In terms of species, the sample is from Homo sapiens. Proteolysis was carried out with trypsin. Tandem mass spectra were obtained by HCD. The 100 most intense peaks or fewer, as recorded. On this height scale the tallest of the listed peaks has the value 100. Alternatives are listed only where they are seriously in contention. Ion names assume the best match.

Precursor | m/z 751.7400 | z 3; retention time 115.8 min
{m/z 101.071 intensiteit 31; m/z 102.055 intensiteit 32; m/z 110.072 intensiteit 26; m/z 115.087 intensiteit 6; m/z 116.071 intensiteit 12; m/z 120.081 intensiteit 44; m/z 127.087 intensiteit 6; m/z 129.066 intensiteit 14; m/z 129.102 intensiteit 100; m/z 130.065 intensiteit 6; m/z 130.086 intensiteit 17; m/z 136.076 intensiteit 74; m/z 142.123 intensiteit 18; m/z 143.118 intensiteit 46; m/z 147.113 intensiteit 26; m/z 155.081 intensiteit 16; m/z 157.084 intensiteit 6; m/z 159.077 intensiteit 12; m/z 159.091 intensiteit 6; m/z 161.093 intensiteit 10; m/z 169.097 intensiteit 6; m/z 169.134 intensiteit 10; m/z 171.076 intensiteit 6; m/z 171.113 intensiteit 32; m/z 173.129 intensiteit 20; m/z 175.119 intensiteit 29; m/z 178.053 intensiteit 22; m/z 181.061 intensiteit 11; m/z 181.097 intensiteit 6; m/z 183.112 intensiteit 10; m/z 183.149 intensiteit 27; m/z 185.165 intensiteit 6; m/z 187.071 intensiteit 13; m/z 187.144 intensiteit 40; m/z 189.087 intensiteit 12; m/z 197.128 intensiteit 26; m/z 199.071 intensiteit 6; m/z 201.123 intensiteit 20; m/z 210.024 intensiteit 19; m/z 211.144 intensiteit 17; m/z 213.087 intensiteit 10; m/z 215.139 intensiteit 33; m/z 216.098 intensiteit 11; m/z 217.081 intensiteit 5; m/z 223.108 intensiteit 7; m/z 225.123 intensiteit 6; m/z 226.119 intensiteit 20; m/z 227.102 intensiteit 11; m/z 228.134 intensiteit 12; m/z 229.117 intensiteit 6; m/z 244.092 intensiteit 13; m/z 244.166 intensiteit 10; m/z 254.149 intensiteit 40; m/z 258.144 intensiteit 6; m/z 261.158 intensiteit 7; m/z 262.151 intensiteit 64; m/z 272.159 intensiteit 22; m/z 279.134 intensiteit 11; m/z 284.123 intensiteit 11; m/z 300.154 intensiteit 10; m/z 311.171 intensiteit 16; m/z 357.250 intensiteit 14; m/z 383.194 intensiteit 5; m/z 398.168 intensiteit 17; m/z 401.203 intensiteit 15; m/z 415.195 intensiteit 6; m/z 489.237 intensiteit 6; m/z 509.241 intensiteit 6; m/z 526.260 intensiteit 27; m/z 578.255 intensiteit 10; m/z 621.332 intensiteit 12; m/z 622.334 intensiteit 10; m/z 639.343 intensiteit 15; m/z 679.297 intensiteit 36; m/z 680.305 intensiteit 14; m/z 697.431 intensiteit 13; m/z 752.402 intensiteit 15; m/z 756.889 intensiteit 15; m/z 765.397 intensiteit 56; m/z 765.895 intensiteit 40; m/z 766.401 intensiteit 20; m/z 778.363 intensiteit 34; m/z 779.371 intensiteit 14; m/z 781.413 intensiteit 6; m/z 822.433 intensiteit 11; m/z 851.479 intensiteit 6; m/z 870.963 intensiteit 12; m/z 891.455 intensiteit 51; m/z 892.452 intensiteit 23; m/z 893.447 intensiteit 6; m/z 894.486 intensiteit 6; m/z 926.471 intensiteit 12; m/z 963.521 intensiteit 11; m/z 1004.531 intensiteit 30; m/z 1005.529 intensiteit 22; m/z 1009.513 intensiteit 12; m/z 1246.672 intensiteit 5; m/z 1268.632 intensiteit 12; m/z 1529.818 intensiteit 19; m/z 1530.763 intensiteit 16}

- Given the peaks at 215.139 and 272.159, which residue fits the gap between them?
  Delta = 57.020; match: glycine (G) (residue mass 57.021).

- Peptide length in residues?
  21 residues.

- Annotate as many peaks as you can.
  175.12 [y1] | 262.15 [y2] | 578.26 [y5] | 679.30 [y6] | 778.36 [y7] | 891.46 [y8] | 1004.53 [y9] | 1246.67 [y11] | 765.40 [y14 2+] | 215.14 [b2] | 272.16 [b3] | 756.89 [y14-NH3 2+] | 926.47 [y17-NH3 2+] | 197.13 [b2-H2O] | 254.15 [b3-H2O] | 187.14 [a2] | 244.17 [a3] | 284.12 [int. PGE] | 300.15 [int. GIE] | 398.17 [int. PGEN] | 401.20 [int. TGIE] | 526.26 [int. PGENK] | 639.34 [int. PGENKI] | 102.06 [imm. E] | 680.31 [y6 iso1] | 765.90 [y14 2+ iso1] | 766.40 [y14 2+ iso2] | 779.37 [y7 iso1] | 892.45 [y8 iso1] | 1005.53 [y9 iso1]

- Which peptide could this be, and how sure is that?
  ITGIEPLPGENKILVTSNDSR - 0.98

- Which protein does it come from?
  WD repeat-containing protein 44 (WDR44, Q5JSH3), residues 745 to 765.

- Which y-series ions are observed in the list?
  y1, y2, y5, y6, y7, y8, y9, y11 and y14.

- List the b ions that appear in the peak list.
  b2 and b3.

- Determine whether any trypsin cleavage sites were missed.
  It contains 1, located after K12.